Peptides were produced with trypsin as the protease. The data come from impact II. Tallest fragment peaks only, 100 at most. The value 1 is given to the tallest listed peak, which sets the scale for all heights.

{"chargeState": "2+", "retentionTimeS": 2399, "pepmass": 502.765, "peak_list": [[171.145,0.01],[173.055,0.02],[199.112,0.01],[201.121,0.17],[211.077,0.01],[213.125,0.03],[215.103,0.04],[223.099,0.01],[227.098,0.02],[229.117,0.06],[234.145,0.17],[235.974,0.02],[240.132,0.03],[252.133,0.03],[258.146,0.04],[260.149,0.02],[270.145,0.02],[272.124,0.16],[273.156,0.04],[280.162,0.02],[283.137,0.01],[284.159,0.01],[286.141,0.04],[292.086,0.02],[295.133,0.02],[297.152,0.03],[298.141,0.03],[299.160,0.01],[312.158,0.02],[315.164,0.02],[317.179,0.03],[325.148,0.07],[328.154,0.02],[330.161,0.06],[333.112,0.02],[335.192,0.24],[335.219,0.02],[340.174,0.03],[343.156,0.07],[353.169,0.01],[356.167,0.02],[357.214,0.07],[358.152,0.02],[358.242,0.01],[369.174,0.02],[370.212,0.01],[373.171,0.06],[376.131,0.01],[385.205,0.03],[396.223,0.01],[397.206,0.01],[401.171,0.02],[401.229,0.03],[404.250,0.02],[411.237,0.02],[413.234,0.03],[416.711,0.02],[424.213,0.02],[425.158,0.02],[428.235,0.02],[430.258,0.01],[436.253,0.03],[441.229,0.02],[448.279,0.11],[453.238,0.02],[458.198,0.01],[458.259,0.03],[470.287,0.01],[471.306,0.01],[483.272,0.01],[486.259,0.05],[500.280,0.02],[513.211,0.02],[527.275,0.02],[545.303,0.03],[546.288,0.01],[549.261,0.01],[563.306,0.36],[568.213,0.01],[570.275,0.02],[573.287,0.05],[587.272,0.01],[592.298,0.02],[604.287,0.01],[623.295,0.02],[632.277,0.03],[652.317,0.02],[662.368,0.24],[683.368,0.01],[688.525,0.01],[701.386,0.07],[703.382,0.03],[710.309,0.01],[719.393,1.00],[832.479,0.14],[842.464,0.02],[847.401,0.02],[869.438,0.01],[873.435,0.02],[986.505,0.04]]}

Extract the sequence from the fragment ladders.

Precursor m/z = 502.765, charge = 2+, neutral mass = 1003.515 Da.

y series, read from the C-terminus, starting from water plus a proton (19.018):
y2 234.145: +215.127 = possibly K + S (order not shown)
y3 335.192: +101.047 = T
y4 448.279: +113.087 = L/I
y5 563.306: +115.027 = D
y6 662.368: +99.062 = V
y7 719.393: +57.025 = G
y8 832.479: +113.086 = L/I
Last y -> MH+ (whole peptide): 172.04 = possibly D + G (order not shown)

b ladder from the N-terminus, baseline proton = 1.007:
b2 173.055: +172.048 = possibly D + G (order not shown)
b3 286.141: +113.086 = L/I
b4 343.156: +57.015 = G

So far the sequence reads <gap 172.048>LGVDLT<gap 215.127>, with masses in place of the unread parts. Any L could be I.

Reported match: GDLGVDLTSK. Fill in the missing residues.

172.048: GD, 172.048 by calculation
215.127: SK, 215.127 by calculation
The peptide's calculated mass is 1003.519 Da.

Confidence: very high, 99%
Interpreted peaks:
y7: 719.39
y5: 563.31
y3: 335.19
y6: 662.37
y2: 234.15
internal DL-CO: 201.12
internal GVD: 272.12
y8: 832.48
y4: 448.28
b4-H2O: 325.15
b4: 343.16
y7-H2O: 701.39
internal DL: 229.12
internal VD: 215.10
a3: 258.15
b3: 286.14
y5-H2O: 545.30
internal DLGV: 385.21
y3-H2O: 317.18
b2: 173.06
b7-H2O: 652.32
b5-H2O: 424.21
a4: 315.16
y4-H2O: 430.26
y5-NH3: 546.29